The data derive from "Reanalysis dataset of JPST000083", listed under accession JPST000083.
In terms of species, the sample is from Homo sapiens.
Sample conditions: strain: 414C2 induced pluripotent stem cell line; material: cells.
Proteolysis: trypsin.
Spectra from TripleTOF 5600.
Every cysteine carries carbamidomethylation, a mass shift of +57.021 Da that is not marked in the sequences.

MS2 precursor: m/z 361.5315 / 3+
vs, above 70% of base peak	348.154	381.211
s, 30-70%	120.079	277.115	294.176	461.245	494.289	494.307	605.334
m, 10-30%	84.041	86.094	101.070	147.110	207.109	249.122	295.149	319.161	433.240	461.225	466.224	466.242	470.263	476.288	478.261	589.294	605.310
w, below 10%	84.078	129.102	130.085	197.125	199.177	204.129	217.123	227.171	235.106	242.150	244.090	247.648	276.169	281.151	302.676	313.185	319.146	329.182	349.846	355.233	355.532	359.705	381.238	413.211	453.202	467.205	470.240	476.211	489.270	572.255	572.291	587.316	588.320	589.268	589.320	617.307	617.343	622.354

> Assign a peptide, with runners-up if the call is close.
FEALQLSFK, 99%

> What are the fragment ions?
381.21: y3; 348.15: b3; 277.12: b2; 494.29: y4; 294.18: y2; 120.08: F immonium; 461.25: b4; 605.33: y5-NH3; 86.09: L/I immonium; 433.24: a4; 207.11: int. SF-CO; 249.12: a2; 147.11: y1; 589.29: b5; 476.29: y4-H2O; 101.07: Q immonium; 130.09: y1-NH3; 129.10: y1-H2O; 622.35: y5; 235.11: int. SF; 247.65: y4^2; 355.53: precursor-H2O^3; 276.17: y2-H2O; 313.19: int. ALQ; 242.15: int. LQ; 359.71: y6-NH3^2; 302.68: y5-H2O^2; 355.23: int. LQL

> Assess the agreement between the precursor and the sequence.
Error -7.5 ppm vs. calculated m/z 361.5342.

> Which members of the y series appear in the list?
y1, y2, y3, y4 and y5.